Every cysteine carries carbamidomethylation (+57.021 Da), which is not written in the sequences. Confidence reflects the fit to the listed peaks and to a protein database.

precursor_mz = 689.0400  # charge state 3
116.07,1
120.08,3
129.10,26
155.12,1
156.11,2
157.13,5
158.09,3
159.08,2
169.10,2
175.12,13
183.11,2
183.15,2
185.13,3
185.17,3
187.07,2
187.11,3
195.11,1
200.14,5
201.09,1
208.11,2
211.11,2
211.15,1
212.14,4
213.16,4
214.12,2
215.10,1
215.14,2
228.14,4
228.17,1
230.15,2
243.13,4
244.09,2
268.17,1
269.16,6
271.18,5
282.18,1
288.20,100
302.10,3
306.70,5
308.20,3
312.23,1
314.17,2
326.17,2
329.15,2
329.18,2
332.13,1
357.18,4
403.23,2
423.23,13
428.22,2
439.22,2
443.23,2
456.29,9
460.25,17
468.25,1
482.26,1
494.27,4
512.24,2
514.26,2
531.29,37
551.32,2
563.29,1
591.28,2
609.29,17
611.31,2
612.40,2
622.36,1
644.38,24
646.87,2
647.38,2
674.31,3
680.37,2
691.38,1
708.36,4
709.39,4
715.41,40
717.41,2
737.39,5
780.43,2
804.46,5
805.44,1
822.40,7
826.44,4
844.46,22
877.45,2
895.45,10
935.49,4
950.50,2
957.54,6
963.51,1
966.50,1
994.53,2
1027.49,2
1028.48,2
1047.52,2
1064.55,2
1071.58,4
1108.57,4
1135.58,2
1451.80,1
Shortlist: {"GTKPPLDADVNLEAIAGDLR": "99%"}
Mods: none
Monoisotopic mass: 2064.0851 Da
Matched intensity: 75%
Taxon: Homo sapiens
Explained peaks:
157.13	int AI-CO
158.09	y(1)-NH3
159.08	b(2)
175.12	y(1)
183.15	int PL-CO
185.13	int AI
187.07	int DA
187.11	int DV-CO
195.11	int PP
200.14	int NL-CO
201.09	int EA
211.15	int PL
212.14	int TK-H2O
214.12	int VN
215.10	int DV
215.14	int LE-CO
228.14	int NL
230.15	int TK
243.13	int LE
244.09	int AGD
269.16	b(3)-H2O
271.18	y(2)-NH3
288.20	y(2)
302.10	int DAD
308.20	int PPL
314.17	int LEA
326.17	int PLD
329.15	int DVN
357.18	int NLE
403.23	y(3)
423.23	int PPLD
428.22	int NLEA
439.22	b(9)-H2O++
443.23	y(4)-NH3
460.25	y(4)
514.26	y(5)-NH3
531.29	y(5)
609.29	int PPLDAD
611.31	int PLDADV
644.38	y(6)
691.38	b(7)-H2O
709.39	b(7)
715.41	y(7)
780.43	b(8)
826.44	y(8)-H2O
844.46	y(8)
877.45	b(9)-H2O
895.45	b(9)
957.54	y(9)
994.53	b(10)
1071.58	y(10)
1108.57	b(11)

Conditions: Organism: Homo sapiens. Fragmentation was done with HCD.